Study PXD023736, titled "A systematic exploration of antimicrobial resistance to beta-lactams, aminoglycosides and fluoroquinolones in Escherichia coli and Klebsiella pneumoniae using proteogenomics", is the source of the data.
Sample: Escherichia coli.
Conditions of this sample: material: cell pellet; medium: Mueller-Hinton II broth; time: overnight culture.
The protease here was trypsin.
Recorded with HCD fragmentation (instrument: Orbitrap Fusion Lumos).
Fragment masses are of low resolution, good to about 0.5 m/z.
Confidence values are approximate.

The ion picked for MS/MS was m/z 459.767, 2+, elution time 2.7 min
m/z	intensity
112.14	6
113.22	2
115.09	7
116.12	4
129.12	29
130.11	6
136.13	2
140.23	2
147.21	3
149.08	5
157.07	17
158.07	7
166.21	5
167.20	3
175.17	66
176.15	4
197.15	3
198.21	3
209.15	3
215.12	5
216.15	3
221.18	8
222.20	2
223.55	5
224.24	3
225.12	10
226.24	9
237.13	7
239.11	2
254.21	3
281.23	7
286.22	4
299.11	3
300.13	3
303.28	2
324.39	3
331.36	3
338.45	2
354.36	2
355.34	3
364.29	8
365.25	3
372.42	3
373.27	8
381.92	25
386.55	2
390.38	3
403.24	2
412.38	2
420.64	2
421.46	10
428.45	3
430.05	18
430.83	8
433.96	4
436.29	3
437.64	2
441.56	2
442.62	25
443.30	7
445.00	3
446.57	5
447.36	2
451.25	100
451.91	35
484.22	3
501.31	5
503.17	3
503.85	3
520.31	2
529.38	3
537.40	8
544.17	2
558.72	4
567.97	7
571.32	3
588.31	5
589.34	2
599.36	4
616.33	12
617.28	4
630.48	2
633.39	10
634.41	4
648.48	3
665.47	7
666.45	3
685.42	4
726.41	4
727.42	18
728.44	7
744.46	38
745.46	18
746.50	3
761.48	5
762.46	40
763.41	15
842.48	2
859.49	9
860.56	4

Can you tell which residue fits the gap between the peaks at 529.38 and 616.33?
Difference 86.95, in line with serine (S) (residue mass 87.03).

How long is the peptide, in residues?
7 residues long.

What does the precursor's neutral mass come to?
From (m/z − 1.00728) × 2 we get 917.519 Da.

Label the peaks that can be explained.
175.17 -> y1 | 303.28 -> y2 | 390.38 -> y3 | 537.40 -> y4 | 665.47 -> y5 | 762.46 -> y6 | 381.92 -> y6 2+ | 254.21 -> b2 | 529.38 -> b4 | 616.33 -> b5 | 744.46 -> b6 | 157.07 -> y1-H2O | 286.22 -> y2-NH3 | 520.31 -> y4-NH3 | 237.13 -> b2-NH3 | 364.29 -> b3-H2O | 599.36 -> b5-NH3 | 726.41 -> b6-H2O | 727.42 -> b6-NH3 | 129.12 -> a1 | 451.25 -> precursor-H2O 2+ | 617.28 -> b5 isotope | 666.45 -> y5 isotope | 728.44 -> b6-NH3 isotope | 763.41 -> y6 isotope

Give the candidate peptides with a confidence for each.
- RPQFSKR - 99%